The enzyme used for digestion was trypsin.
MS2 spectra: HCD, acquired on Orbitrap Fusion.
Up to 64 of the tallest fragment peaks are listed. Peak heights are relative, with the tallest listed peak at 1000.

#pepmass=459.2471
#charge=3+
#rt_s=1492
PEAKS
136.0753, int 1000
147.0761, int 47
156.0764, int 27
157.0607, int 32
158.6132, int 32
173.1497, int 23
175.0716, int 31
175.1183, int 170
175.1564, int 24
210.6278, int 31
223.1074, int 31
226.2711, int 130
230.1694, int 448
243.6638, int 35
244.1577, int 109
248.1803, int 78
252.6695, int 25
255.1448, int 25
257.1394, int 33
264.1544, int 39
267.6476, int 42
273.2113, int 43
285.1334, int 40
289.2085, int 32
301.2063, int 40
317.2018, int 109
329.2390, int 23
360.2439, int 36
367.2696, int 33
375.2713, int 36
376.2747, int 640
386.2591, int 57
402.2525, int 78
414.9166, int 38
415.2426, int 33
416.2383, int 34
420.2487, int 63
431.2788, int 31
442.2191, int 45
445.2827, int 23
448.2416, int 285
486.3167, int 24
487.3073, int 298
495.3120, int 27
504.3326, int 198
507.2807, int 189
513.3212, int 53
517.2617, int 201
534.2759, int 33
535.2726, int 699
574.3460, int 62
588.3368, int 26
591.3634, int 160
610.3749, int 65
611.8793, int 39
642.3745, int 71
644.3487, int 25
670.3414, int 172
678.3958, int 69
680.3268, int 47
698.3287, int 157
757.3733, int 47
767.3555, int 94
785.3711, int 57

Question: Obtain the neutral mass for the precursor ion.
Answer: (m/z − 1.00728) × 3 = 1374.719 Da.

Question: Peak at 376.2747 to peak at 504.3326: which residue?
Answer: The gap equals 128.0579 and corresponds to glutamine (Q), which has a residue mass of 128.0586.

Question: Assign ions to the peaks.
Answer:
136.0753	immonium Y
147.0761	int SS-CO
157.0607	int SS-H2O
175.0716	int SS
230.1694	intact tag
244.1577	y2-NH3++
252.6695	y2++
289.2085	a1
317.2018	b1
376.2747	y1
420.2487	a2
448.2416	b2
487.3073	y2-NH3
504.3326	y2
507.2807	a3
517.2617	b3-H2O
535.2726	b3
591.3634	y3
670.3414	a4
678.3958	y4
680.3268	b4-H2O
698.3287	b4
757.3733	a5
767.3555	b5-H2O
785.3711	b5

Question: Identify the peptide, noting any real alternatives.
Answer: (tmt)-SMSYSSQK(tmt)
Conf.: very high